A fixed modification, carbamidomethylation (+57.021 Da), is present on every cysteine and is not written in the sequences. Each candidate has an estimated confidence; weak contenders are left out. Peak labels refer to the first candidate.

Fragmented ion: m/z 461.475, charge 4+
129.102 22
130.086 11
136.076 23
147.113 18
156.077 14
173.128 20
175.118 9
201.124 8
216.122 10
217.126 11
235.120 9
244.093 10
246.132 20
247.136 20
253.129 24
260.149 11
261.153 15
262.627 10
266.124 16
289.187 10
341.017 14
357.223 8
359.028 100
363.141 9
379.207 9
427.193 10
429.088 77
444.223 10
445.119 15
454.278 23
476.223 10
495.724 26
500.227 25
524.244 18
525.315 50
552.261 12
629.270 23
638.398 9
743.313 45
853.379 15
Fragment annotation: 495.724 b9-H2O^2, 253.129 y2, 136.076 imm. Y, 524.244 y5, 853.379 b8-H2O, 156.077 y1, 552.261 b10-H2O^2, 427.193 y4, 262.627 y5^2, 244.093 b3, 476.223 b5-H2O, 235.120 y2-H2O, 363.141 b4-H2O
Best match: EGGHIVYDHLPTPSSPH
Confidence: 90%
Molecular formula: C82H119N23O26
Theoretical neutral mass: 1841.8697 Da
Bonds covered: 5 of 16
Species: Mus musculus
Observed mass: 1841.871 Da
Cleavage: one end was not made by the enzyme
Residues whose order the peaks leave open: E1-G3, H4-T12

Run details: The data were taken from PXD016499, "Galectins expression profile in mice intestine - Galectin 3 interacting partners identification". Sample origin: Mus musculus. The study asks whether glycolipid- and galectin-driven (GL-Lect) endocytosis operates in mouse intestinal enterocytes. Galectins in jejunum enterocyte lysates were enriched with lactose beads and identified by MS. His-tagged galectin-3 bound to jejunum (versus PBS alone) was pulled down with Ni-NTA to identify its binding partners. Conditions of this sample: strain: C57BL/6; material: jejunum enterocytes. The enzyme used for digestion was trypsin. The data were collected using HCD fragmentation.